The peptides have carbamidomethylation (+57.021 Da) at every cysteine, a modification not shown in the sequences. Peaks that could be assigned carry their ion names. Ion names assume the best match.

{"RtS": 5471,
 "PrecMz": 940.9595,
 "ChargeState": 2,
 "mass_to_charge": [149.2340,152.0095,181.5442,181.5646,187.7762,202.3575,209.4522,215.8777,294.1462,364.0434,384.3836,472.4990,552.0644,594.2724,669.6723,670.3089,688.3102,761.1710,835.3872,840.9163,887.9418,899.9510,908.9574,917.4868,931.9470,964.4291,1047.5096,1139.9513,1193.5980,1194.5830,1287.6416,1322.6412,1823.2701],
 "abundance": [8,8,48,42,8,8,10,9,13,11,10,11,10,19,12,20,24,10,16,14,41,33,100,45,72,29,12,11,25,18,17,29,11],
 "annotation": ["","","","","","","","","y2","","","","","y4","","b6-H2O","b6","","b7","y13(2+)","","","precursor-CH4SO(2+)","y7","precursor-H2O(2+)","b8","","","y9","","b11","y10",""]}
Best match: EATEKEFEPLLNWM(ox)K (prob. 99%)
Modified residues: oxidation on M14
Molecular formula: C85H129N19O27S
Theoretical neutral mass: 1879.9026 Da
Share of listed intensity explained: 56%
Bonds covered: 7 of 14
Protein: Endoplasmin (Hsp90b1, P08113)
Protein positions: 609-623
Measured neutral mass: 1879.904 Da

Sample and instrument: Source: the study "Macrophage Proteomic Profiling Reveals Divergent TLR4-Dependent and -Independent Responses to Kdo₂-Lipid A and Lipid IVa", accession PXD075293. Species sampled: Mus musculus. Sample details: strain: immortalized bone-marrow-derived macrophages (iBMDM); material: cells; genotype: wild type; treatment: Pam3CSK4 priming then transfected Kdo2-lipid A (double stimulation); time: 6 h priming then 24 h transfection. For digestion, trypsin was used. Which instrument and fragmentation? LTQ Orbitrap Elite and HCD.